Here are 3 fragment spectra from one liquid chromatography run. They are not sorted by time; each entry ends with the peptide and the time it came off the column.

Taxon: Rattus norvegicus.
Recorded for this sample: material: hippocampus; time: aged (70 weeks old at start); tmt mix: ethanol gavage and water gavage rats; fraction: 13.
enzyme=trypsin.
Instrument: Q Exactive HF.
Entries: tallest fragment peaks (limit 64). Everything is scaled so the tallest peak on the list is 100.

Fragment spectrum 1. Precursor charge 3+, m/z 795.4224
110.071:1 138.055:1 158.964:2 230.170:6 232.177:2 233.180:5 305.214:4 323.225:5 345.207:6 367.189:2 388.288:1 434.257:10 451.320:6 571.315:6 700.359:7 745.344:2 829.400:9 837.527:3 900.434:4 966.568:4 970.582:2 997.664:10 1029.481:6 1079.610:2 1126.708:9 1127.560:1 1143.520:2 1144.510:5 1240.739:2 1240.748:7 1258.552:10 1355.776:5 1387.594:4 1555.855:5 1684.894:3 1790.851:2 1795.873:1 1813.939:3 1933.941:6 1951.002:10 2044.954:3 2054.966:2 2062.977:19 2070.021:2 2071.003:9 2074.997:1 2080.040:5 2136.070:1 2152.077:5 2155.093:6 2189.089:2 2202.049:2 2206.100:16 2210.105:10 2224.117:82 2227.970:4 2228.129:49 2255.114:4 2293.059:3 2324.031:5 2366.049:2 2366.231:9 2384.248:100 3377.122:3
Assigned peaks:
| m/z | ion |
|---|---|
| 110.071 | immonium H |
| 305.214 | whole tag |
| 434.257 | b1 |
| 451.320 | y1 |
| 571.315 | b2 |
| 700.359 | b3 |
| 829.400 | b4 |
| 900.434 | b5 |
| 997.664 | y4 |
| 1029.481 | b6 |
| 1126.708 | y5 |
| 1144.510 | b7 |
| 1240.748 | y6 |
| 1258.552 | b8 |
| 1355.776 | y7 |
| 1387.594 | b9 |
| 1555.855 | y9 |
| 1684.894 | y10 |
| 1813.939 | y11 |
| 1933.941 | b12 |
| 1951.002 | y12 |
| 2384.248 | precursor |
Putative peptide: (+304.21)-EHEEAEN(+0.98)NEGGK(+304.21)K(+304.21) [0.90] or (+304.21)-EHEEAENN(+0.98)EGGK(+304.21)K(+304.21) [0.05]
RT: 24.4 min

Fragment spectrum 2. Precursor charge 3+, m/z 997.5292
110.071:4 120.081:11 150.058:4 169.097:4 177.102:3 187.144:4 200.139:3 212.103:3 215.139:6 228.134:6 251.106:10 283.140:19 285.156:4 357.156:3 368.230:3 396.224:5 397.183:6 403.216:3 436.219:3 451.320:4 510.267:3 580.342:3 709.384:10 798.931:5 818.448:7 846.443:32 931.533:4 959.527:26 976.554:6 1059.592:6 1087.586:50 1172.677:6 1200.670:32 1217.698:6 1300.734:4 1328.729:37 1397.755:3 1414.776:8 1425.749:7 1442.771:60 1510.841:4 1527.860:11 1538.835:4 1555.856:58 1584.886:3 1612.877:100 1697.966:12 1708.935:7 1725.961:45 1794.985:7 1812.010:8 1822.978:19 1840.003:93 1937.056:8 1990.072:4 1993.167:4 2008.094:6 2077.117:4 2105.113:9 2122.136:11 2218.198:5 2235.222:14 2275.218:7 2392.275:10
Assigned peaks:
| m/z | ion |
|---|---|
| 110.071 | immonium H |
| 120.081 | immonium F |
| 150.058 | y1 |
| 169.097 | int(PA) |
| 187.144 | int(TL-28) |
| 200.139 | int(NL-28) |
| 212.103 | int(NP) |
| 215.139 | int(TL) |
| 228.134 | int(NL) |
| 251.106 | y2 |
| 283.140 | int(NPA) |
| 285.156 | int(NLG) |
| 396.224 | int(INPA) |
| 397.183 | int(NPAN) |
| 403.216 | int(STLT) |
| 580.342 | b2 |
| 709.384 | b3 |
| 818.448 | a4 |
| 846.443 | b4 |
| 931.533 | a5 |
| 959.527 | b5 |
| 1059.592 | a6 |
| 1087.586 | b6 |
| 1172.677 | a7 |
| 1200.670 | b7 |
| 1300.734 | a8 |
| 1328.729 | b8 |
| 1414.776 | a9 |
| 1425.749 | b9-17 |
| 1442.771 | b9 |
| 1527.860 | a10 |
| 1538.835 | b10-17 |
| 1555.856 | b10 |
| 1584.886 | a11 |
| 1612.877 | b11 |
| 1697.966 | a12 |
| 1708.935 | b12-17 |
| 1725.961 | b12 |
| 1812.010 | a13 |
| 1822.978 | b13-17 |
| 1840.003 | b13 |
| 1937.056 | b14 |
| 1990.072 | b15-18 |
| 2008.094 | b15 |
| 2105.113 | b16-17 |
| 2122.136 | b16 |
| 2218.198 | b17-17 |
| 2235.222 | b17 |
| 2275.218 | b18-17 |
Putative peptide: (+304.21)-FQEHLQLQNLGINPANIGFSTLTM [0.99]
RT: 101.7 min

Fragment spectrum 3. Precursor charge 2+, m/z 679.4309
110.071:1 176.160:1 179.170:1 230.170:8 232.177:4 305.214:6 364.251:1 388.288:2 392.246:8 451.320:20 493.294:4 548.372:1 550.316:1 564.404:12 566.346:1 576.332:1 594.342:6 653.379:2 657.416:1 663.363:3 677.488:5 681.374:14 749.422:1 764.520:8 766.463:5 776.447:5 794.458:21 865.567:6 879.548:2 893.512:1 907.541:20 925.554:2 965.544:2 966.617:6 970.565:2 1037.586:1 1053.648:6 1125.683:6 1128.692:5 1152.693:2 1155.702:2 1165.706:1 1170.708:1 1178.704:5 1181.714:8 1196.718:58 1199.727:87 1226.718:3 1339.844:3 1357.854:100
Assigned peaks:
| m/z | ion |
|---|---|
| 305.214 | whole tag |
| 364.251 | a1 |
| 392.246 | b1 |
| 451.320 | y1 |
| 493.294 | b2 |
| 564.404 | y2 |
| 566.346 | a3 |
| 576.332 | b3-18 |
| 594.342 | b3 |
| 653.379 | a4 |
| 663.363 | b4-18 |
| 677.488 | y3 |
| 681.374 | b4 |
| 764.520 | y4 |
| 766.463 | a5 |
| 776.447 | b5-18 |
| 794.458 | b5 |
| 865.567 | y5 |
| 879.548 | a6 |
| 907.541 | b6 |
| 966.617 | y6 |
| 1357.854 | precursor |
Putative peptide: (+304.21)-STTSLLK(+304.21) [0.99]
RT: 52.1 min